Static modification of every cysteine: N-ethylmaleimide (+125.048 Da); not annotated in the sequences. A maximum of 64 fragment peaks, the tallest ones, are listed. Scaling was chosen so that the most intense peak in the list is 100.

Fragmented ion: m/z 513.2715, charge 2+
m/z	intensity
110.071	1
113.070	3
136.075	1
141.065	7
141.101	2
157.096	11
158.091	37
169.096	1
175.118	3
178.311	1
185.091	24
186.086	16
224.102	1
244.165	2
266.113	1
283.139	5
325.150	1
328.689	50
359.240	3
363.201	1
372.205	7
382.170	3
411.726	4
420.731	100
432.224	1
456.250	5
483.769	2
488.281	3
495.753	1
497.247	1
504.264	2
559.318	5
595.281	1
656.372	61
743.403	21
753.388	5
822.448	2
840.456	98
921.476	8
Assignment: NAPSPAEALR
Conf.: confident, 99%
Other candidates: -
Molecular formula: C43H72N14O15
Calculated mass: 1024.5302 Da
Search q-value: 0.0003
Observed mass: 1024.528 Da
Ions assigned:
ion	m/z
int(AP-CO)	141.101
int(PS-CO)	157.096
a2	158.091
int(AP)	169.096
y1	175.118
int(PS)	185.091
b2	186.086
b3-NH3	266.113
b3	283.139
y6²⁺	328.689
y3	359.240
y7-H2O²⁺	363.201
y7²⁺	372.205
y8-H2O²⁺	411.726
y8²⁺	420.731
y9²⁺	456.250
y4	488.281
prec-H2O²⁺	504.264
y5	559.318
y6	656.372
y7	743.403
y8-H2O	822.448
y8	840.456

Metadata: Species listed for the study: Yarrowia lipolytica and Rhodotorula toruloides. Experimental condition: strain: IFO0880; material: cells; method: label-free data-dependent acquisition, Orbitrap Fusion Lumos. Peptides were generated by digestion with trypsin. Fragmentation mode: HCD.